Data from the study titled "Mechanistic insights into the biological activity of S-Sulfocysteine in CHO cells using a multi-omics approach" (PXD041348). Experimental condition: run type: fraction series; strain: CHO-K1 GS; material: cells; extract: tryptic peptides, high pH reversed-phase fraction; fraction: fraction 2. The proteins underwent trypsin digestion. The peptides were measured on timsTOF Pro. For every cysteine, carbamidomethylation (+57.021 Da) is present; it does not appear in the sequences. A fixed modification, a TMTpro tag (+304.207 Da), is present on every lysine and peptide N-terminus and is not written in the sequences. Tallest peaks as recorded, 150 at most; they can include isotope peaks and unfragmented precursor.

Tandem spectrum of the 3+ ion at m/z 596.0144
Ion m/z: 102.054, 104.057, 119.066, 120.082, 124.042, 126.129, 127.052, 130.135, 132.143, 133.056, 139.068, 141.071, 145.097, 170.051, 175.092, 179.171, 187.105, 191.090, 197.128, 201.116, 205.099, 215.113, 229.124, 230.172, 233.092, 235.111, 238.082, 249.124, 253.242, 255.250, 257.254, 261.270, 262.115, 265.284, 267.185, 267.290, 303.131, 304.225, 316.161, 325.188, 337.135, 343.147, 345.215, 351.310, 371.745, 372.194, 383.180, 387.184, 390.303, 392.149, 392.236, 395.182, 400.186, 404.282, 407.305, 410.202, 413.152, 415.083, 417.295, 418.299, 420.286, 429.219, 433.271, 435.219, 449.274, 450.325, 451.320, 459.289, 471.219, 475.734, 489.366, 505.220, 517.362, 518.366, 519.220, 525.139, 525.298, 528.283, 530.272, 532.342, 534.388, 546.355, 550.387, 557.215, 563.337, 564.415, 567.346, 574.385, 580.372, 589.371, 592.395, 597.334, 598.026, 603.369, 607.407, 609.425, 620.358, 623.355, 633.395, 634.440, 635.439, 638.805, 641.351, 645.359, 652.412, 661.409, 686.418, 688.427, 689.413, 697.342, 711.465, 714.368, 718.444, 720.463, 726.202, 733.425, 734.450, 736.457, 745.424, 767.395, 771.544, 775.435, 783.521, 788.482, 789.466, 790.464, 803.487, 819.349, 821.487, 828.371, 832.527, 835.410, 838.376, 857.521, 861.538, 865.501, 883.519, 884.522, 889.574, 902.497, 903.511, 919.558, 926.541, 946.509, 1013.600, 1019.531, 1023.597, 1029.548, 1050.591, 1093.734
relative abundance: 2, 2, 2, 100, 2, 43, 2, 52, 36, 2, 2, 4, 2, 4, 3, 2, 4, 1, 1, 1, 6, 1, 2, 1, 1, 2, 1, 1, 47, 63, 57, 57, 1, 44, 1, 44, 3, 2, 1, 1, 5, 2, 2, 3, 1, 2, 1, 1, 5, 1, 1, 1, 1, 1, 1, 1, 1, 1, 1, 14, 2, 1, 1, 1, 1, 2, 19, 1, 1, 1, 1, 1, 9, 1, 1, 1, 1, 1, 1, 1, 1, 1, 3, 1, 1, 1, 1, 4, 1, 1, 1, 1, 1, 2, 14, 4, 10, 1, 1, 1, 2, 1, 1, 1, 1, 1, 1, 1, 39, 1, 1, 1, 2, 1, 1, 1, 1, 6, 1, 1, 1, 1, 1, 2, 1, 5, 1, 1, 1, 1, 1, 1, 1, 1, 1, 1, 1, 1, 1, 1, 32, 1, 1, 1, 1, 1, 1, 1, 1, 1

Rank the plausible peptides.
#1 LVGDVDFEGVK: confident, 99%

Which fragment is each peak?
imm E 102.054, imm F 120.082, tag reporter 126.129, tag reporter 130.135, tag reporter 132.143, y2-NH3++ 267.185, a1 390.303, b1 418.299, y1 451.320, a2 489.366, b2 517.362, b2 isotope 518.366, y2 550.387, b3 574.385, y3 607.407, b4 689.413, y4-H2O 718.444, y4 736.457, b5 788.482, y5-H2O 865.501, y5 883.519, y5 isotope 884.522, b6 903.511, b7 1050.591